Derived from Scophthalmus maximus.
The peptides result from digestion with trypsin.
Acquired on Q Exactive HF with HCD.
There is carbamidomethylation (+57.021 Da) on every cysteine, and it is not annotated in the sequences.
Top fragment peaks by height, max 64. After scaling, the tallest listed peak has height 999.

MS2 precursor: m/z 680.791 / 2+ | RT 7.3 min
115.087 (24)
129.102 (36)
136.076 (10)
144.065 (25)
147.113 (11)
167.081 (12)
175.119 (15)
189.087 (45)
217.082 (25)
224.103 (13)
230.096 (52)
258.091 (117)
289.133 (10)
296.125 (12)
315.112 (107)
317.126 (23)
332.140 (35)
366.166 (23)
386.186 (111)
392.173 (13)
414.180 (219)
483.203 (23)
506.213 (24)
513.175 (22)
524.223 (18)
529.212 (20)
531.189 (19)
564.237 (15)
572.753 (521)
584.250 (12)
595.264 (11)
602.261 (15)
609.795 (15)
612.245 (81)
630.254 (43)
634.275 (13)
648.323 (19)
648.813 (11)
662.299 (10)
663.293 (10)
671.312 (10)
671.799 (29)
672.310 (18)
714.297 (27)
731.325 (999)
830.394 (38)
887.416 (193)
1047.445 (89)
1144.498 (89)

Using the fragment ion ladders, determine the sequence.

Precursor m/z 680.791 at 2+ works out to 1359.567 Da neutral mass.

y ladder, read from the C-terminal end, beginning with water plus a proton (19.018):
y1 175.119: +156.101 = R
y3 392.173: +217.054 = tentatively C(+57.02) + G, order unknown
y4 506.213: +114.040 = N
y5 634.275: +128.062 = Q
y6 731.325: +97.050 = P
y7 830.394: +99.069 = V
y8 887.416: +57.022 = G
y9 1047.445: +160.029 = C(+57.02)
y10 1144.498: +97.053 = P
Whole peptide (MH+) minus the last y ion: 216.08 = tentatively D + T, or E + S, order unknown

b series (read from the N-terminus; start 1.007, a proton):
b2 217.082: +216.075 = tentatively D + T, or E + S, order unknown
b 531.189: +314.107 = residues not identified by this step
b 630.254: +99.065 = V

From these steps alone: [216.075 Da]PCGVPQN[217.054 Da]R.

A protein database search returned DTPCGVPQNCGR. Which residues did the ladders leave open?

216.075: DT, 216.075 by calculation
217.054: C[+57.0215]G, 217.052 by calculation
Whole peptide: calculated 1359.566 Da, measured 1359.567.

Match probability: 99%
Annotation:
731.33	y6
572.75	y10++
414.18	int(PCGV)
887.42	y8
258.09	int(PC)
315.11	int(PCG)
1144.50	y10
1047.45	y9
612.25	b6-H2O
230.10	int(PC-CO)
189.09	a2
630.25	b6
830.39	y7
714.30	y6-NH3
217.08	b2
506.21	y4
366.17	y6++
317.13	int(CGV)
513.18	b5-H2O
531.19	b5
524.22	y9++
602.26	a6
564.24	y10-NH3++
175.12	y1
634.28	y5
392.17	y3
296.13	b3-H2O